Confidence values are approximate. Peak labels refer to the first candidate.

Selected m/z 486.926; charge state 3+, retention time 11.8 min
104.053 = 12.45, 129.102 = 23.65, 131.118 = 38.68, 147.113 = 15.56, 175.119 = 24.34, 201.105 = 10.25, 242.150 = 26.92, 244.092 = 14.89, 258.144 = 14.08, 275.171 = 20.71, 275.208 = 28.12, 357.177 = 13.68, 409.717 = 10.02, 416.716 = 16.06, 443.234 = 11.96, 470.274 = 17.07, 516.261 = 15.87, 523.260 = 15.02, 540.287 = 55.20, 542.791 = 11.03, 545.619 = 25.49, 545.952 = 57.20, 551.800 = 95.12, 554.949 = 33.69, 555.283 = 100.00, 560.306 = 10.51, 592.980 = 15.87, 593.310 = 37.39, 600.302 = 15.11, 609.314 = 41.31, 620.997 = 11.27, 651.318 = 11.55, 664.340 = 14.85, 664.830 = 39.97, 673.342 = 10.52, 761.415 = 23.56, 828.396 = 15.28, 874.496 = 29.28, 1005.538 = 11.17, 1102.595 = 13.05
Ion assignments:
104.053  imm M
129.102  y1-H2O
147.113  y1
242.150  b2
275.208  y2
357.177  b3
542.791  y9-H2O²⁺
551.800  y9²⁺
609.314  y10²⁺
664.340  y11-H2O²⁺
664.830  y11-NH3²⁺
673.342  y11²⁺
761.415  y6
874.496  y7
1005.538  y8
1102.595  y9
Best match: LQDPMLNEKDKK
Certainty: almost certain, 99%
Alternatives: nothing close
Formula: C62H107N17O21S | Theoretical neutral mass: 1457.7548 Da | Share of listed intensity explained: 41% | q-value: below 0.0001 | Source protein: Outer membrane chaperone Skp (OmpH) (Amuc_0405, B2UND1) | Residues: 80-91 | Neutral mass: 1457.756 Da | Residues whose order the peaks leave open: N7-D10

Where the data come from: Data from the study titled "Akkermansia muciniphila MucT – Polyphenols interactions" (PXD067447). The sample derives from Akkermansia muciniphila ATCC BAA-835. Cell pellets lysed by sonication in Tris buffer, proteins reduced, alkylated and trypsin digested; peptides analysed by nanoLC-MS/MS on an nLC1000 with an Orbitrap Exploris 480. The sample: strain: MucT (ATCC BAA-835); material: cells; medium: basal medium; treatment: vehicle control; time: 21 h. Protease: trypsin. Which instrument and fragmentation? Orbitrap Exploris 480 and HCD.